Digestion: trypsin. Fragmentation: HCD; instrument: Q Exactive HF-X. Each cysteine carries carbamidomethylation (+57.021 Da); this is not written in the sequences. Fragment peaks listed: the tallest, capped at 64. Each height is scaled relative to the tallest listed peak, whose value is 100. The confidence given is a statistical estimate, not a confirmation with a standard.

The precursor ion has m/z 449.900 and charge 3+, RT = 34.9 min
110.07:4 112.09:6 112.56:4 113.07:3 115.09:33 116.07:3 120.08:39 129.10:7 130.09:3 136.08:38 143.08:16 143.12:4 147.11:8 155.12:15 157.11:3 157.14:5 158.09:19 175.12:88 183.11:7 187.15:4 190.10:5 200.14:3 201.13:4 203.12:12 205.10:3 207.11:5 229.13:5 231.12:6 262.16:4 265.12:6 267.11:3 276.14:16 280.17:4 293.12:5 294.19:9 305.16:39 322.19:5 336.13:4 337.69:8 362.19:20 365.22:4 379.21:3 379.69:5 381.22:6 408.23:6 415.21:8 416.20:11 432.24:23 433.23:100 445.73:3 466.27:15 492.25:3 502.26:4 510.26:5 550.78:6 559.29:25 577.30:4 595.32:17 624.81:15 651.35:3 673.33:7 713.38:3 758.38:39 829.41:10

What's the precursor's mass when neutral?
That works out to 1346.678 Da: (m/z − 1.00728) × 3.

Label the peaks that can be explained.
175.12 y1, 280.17 y4^2+, 337.69 y5^2+, 445.73 y7^2+, 502.26 y8^2+, 624.81 y10^2+, 231.12 b2, 559.29 b5, 157.11 y1-18, 158.09 y1-17, 550.78 y9-17^2+, 203.12 a2, 112.09 immonium R-17

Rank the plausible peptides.
VMNLTDDRVER
Match confidence: 99%

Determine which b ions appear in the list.
b2 and b5.